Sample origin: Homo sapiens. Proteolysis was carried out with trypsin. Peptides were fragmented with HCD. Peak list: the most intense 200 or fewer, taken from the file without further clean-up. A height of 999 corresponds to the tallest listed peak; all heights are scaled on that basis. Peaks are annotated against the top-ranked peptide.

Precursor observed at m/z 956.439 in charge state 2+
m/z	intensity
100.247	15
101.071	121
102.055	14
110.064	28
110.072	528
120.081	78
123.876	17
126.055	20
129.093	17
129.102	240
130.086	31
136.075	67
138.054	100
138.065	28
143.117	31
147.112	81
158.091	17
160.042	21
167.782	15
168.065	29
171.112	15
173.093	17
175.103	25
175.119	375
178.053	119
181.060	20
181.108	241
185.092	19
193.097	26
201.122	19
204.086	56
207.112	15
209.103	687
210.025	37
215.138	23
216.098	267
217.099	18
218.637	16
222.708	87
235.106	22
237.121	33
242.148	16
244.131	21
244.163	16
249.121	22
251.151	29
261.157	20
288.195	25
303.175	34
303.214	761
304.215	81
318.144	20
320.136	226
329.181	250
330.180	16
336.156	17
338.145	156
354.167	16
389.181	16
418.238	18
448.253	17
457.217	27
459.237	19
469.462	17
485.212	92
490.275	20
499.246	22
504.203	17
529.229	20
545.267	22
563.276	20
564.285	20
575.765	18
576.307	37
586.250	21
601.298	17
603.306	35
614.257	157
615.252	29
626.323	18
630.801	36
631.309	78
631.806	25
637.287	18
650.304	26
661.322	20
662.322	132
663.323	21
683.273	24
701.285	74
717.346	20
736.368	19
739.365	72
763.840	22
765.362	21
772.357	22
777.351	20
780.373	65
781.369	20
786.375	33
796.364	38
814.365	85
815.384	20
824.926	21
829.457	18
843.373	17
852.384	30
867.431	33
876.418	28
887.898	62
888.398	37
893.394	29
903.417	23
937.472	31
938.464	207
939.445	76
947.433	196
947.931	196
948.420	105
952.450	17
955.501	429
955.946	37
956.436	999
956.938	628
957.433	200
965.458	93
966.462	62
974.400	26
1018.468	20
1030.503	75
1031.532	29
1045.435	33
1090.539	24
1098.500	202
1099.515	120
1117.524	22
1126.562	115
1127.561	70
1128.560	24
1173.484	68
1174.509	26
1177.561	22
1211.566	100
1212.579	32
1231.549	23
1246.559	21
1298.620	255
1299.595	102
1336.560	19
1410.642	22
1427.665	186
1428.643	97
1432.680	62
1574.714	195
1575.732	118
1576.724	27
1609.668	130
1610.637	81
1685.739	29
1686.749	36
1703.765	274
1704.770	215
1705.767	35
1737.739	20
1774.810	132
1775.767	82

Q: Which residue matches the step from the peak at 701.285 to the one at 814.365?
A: Delta = 113.080; match: leucine or isoleucine (L/I) (residue mass 113.084).

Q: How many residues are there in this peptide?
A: Peptide length = 16 residues.

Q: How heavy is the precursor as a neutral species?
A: M = (m/z − 1.00728) × 2 = 1910.863 Da.

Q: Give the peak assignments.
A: parent^2+ (956.44); y2 (303.21); b2 (209.10); parent^2+ 13C (956.94); imm H (110.07); y1 (175.12); y14 (1703.77); y11 (1298.62); a2 (181.11); b3-18 (320.14); y14 13C (1704.77); y8 (938.46); y9 (1098.50); parent^2+ 13C2 (957.43); parent-18^2+ (947.43); parent-18^2+ 13C (947.93); y13 (1574.71); y12 (1427.67); b5 (614.26); b3 (338.15); y15 (1774.81); b14 (1609.67); imm Q (101.07); y10 (1211.57); b4 (485.21); b7 (814.37); y2 13C (304.22); imm F (120.08); b6 (701.29); y6 (739.37); b10 (1173.48); imm Y (136.08); y15^2+ (887.90); b7-18 (796.36); y5 (576.31); y15^2+ 13C (888.40); y14-17 (1686.75); y14 13C2 (1705.77); a7 (786.38); y7 (867.43); b9 (1045.44); y10 13C (1212.58); y14^2+ (852.38); y14-18 (1685.74); a4 (457.22); b8 (974.40); b6-18 (683.27); y12-17 (1410.64); int DK (244.13); b15 (1737.74); int SL (201.12); b11 (1336.56); y3 (418.24); y14-18^2+ (843.37); y1-17 (158.09); imm E (102.06)

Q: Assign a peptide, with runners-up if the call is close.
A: HAEFESLC(cam)AQYSADKR (prob. 0.99)

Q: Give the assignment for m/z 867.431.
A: Ion: y7. m/z: 867.431. Corresponds to the last 7 residues (QYSADKR), charge 1+.

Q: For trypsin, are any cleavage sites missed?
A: After K15; 1 in total.